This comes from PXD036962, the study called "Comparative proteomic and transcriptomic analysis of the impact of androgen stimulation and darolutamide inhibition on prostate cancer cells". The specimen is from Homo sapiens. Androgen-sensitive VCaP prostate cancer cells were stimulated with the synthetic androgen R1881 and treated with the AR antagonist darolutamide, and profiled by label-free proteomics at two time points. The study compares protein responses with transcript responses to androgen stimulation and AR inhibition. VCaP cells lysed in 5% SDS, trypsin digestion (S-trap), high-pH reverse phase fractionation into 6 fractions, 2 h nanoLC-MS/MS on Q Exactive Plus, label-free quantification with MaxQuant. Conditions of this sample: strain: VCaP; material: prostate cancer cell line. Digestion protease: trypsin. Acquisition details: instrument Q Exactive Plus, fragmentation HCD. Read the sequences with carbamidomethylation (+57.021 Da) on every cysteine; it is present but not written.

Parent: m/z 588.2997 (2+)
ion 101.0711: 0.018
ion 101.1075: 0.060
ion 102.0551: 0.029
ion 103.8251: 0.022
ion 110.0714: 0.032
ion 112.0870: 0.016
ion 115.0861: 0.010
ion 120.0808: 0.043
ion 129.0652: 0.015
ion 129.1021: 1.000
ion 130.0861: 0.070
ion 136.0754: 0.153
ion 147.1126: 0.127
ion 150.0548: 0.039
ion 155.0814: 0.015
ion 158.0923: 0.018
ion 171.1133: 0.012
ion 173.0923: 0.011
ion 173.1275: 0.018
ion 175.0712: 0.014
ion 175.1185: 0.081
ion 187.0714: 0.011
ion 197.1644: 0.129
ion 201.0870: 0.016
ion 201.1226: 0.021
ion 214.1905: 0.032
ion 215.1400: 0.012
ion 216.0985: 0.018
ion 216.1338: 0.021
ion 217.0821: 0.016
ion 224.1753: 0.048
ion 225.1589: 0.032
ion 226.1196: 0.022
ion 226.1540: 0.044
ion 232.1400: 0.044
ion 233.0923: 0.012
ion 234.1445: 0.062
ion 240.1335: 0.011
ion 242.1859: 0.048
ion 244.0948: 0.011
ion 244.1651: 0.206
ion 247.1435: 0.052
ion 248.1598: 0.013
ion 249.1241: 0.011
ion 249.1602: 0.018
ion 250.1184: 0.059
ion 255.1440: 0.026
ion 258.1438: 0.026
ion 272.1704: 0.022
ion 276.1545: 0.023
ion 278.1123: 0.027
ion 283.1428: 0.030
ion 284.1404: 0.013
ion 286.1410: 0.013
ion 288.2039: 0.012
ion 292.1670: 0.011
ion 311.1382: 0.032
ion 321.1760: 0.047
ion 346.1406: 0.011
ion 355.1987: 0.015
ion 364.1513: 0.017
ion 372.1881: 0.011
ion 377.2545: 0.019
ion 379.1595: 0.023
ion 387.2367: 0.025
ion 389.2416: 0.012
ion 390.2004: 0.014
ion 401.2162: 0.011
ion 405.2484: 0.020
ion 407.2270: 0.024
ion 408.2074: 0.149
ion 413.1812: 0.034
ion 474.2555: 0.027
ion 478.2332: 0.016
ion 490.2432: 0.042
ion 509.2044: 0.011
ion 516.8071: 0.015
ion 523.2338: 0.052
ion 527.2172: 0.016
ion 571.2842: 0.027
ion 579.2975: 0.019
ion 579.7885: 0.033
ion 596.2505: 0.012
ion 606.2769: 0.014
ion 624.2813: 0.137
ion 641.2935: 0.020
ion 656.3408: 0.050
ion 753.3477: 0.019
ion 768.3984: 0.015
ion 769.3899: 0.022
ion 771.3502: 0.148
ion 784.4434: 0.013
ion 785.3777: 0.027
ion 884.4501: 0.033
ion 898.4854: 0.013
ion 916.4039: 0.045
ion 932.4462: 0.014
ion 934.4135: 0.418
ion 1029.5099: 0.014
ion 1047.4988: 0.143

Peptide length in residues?
10 residues in total.

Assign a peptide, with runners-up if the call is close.
KIYFTDSSSK - 99%

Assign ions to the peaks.
147.11 = y1; 234.14 = y2; 321.18 = y3; 408.21 = y4; 523.23 = y5; 624.28 = y6; 771.35 = y7; 934.41 = y8; 1047.50 = y9; 242.19 = b2; 405.25 = b3; 768.40 = b6; 129.10 = y1-H2O; 130.09 = y1-NH3; 216.13 = y2-H2O; 390.20 = y4-H2O; 606.28 = y6-H2O; 916.40 = y8-H2O; 224.18 = b2-H2O; 225.16 = b2-NH3; 387.24 = b3-H2O; 101.11 = a1; 214.19 = a2; 377.25 = a3; 579.30 = p-H2O++; 579.79 = p-NH3++; 175.07 = int(SS); 217.08 = int(TD); 249.12 = int(FT); 283.14 = int(YF-CO); 311.14 = int(YF); 346.14 = int(FTD-H2O); 364.15 = int(FTD); 120.08 = F immonium; 136.08 = Y immonium
Probable second peptide in the scan: KYVSQYYPK/2 at m/z 588.31, with 244.17 = y2; 292.17 = b2; 407.23 = y3; 769.39 = b6; 785.38 = y6; 884.45 = y7; 932.45 = b7